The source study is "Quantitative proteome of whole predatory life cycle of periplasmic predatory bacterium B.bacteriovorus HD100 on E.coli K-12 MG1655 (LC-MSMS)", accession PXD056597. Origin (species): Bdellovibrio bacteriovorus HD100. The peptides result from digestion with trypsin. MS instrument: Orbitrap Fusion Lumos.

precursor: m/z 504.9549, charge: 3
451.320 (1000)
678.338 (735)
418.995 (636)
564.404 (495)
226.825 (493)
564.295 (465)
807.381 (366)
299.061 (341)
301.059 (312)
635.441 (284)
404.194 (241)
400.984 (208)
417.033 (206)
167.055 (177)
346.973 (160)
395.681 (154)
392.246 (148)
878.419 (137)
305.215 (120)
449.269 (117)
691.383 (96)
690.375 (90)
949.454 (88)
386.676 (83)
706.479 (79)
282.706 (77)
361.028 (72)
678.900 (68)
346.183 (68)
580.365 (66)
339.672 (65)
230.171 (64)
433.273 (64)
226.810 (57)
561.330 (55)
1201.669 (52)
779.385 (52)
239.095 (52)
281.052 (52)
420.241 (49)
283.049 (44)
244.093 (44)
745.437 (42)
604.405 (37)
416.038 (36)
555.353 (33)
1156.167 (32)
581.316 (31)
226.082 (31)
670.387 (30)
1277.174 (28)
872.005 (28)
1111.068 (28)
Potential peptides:
1. (tmtpro)-SGDNEAALK(tmtpro) (0.99)
Molecular formula: C52[13C]14H111N13[15N]4O22; Intensity explained: 49%; Backbone bonds with an ion: 8 of 8; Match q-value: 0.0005; Source protein: Uncharacterized protein (Bd0401, Q6MQQ9); Location: 430-438; Taxon: Bdellovibrio bacteriovorus; Order not shown by the fragments: none
Peak labels: 226.08 = int. NE-H2O; 244.09 = int. NE; 282.71 = y2²⁺; 305.22 = whole tag; 392.25 = b1; 449.27 = b2; 451.32 = y1; 564.30 = b3; 564.40 = y2; 635.44 = y3; 678.34 = b4; 706.48 = y4; 779.39 = a5; 807.38 = b5; 878.42 = b6; 949.45 = b7